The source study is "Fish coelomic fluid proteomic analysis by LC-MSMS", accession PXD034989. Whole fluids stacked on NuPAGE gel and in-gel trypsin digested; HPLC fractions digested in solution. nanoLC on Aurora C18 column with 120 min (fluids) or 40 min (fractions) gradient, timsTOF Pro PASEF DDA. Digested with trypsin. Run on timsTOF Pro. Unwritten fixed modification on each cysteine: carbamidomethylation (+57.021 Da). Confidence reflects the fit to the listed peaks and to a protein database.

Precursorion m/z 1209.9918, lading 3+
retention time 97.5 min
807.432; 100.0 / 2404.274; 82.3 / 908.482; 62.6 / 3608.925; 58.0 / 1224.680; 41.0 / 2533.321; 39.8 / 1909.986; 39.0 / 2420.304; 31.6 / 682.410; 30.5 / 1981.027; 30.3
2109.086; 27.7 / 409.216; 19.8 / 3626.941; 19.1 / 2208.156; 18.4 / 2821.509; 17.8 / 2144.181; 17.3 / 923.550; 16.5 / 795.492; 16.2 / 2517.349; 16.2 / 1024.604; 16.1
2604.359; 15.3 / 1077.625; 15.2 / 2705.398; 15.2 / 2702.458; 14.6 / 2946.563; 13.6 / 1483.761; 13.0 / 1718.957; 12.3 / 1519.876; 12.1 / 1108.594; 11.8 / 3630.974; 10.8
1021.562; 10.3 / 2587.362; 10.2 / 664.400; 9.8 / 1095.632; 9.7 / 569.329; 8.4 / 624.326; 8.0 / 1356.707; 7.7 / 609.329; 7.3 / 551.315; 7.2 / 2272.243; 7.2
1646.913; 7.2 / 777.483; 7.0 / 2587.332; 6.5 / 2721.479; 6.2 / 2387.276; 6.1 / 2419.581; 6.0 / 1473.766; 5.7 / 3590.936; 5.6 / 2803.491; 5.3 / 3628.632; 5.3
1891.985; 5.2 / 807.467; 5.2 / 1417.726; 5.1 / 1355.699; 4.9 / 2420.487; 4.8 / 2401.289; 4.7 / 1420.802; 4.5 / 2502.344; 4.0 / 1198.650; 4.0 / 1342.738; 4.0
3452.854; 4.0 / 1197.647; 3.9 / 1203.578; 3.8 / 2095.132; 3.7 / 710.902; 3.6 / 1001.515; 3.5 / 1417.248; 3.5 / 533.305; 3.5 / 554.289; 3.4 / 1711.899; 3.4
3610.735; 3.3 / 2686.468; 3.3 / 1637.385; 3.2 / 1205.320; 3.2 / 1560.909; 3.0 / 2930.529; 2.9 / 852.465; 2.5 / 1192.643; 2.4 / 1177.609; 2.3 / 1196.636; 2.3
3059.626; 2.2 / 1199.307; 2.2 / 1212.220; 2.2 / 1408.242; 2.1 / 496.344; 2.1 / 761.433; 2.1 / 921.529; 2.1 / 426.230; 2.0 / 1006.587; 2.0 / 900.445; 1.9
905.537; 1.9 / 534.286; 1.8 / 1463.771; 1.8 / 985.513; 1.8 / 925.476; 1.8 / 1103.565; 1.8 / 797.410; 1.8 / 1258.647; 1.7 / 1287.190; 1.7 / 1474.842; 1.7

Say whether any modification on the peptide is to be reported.
Modifications to report: none.

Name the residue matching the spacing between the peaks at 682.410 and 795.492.
The match is leucine or isoleucine (L/I): gap 113.082, residue mass 113.084.

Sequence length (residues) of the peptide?
Residues: 34.

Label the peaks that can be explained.
409.216: y3 | 426.230: PTNL internal | 551.315: b6-H2O | 554.289: PTNLQ internal | 569.329: b6 | 609.329: y5 | 664.400: b7-H2O | 682.410: b7 | 777.483: b8-H2O | 795.492: b8 | 807.432: y7 | 905.537: b9-H2O | 908.482: y8 | 923.550: b9 | 1006.587: b10-H2O | 1021.562: y9 | 1024.604: b10 | 1077.625: b11-H2O | 1095.632: b11 | 1108.594: y10 | 1224.680: b12 | 1258.647: y23-NH3++ | 1356.707: y12 | 1408.242: y26-H2O++ | 1417.248: y26++ | 1420.802: b14 | 1473.766: y27++ | 1519.876: b15 | 1637.385: y30++ | 1711.899: y15 | 1718.957: b17 | 1891.985: y17-H2O | 1909.986: y17 | 1981.027: y18 | 2109.086: y19 | 2144.181: b21 | 2208.156: y20 | 2272.243: b22 | 2387.276: y22-NH3 | 2401.289: b23-H2O | 2404.274: y22 | 2502.344: b24-H2O | 2533.321: y23 | 2587.332: y24-NH3 | 2604.359: y24 | 2702.458: b26-H2O | 2705.398: y25 | 2803.491: b27-H2O | 2821.509: b27 | 2946.563: y27 | 3059.626: y28 | 3452.854: y32-NH3

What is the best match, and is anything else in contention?
SAPVTLIIQTAEPVVQAPTNLQFTSLTPTSISFR
ID confidence: confident

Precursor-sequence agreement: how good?
The calculated m/z equals 1209.9926; accordingly, the error equals -0.7 ppm.

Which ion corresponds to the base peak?
The annotation at m/z 807.432 is y7, which stands for the last 7 residues (PTSISFR), charge 1+.